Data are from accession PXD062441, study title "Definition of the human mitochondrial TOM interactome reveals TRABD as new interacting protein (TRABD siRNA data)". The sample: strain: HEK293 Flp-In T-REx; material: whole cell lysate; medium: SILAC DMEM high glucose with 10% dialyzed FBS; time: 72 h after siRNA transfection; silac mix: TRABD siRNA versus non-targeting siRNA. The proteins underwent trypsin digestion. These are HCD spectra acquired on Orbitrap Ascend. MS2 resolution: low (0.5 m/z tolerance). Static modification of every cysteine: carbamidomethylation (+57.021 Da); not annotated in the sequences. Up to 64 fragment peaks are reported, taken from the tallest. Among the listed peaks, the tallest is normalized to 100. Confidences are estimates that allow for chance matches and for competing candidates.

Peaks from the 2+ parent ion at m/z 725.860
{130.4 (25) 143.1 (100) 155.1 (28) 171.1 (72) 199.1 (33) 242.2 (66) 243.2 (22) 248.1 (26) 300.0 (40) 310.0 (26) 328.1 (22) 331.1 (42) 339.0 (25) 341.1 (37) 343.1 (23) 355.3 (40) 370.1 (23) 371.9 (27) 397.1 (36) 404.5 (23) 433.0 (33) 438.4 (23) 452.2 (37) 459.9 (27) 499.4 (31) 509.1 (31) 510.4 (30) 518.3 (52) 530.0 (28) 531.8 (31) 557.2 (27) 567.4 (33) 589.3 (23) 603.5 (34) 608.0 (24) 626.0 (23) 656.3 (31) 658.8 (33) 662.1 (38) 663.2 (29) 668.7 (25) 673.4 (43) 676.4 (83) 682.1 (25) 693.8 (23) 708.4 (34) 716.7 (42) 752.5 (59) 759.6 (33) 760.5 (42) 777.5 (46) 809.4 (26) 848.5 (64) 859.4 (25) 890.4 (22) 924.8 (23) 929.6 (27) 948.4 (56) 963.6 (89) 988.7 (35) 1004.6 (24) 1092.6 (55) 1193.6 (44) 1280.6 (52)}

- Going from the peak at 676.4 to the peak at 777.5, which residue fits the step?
  They sit 101.1 apart, and that matches threonine (T) (residue mass 101.0).

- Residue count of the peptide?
  14 amino acid residues.

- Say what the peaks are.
  y1 at 155.1, y2 at 242.2, y3 at 355.3, y4 at 518.3, y5 at 589.3, y6 at 676.4, y7 at 777.5, y8 at 848.5, y9 at 963.6, y10 at 1092.6, y11 at 1193.6, y12 at 1280.6, b2 at 171.1, a2 at 143.1, p-18^2 at 716.7

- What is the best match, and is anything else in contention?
  GLSTEDATSAYISK[Label:13C(6)15N(2)]
Probability: 99%

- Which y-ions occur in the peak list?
  y1, y2, y3, y4, y5, y6, y7, y8, y9, y10, y11 and y12.

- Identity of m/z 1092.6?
  m/z 1092.6 corresponds to y10, i.e. the last 10 residues (EDATSAYISK), charge 1+.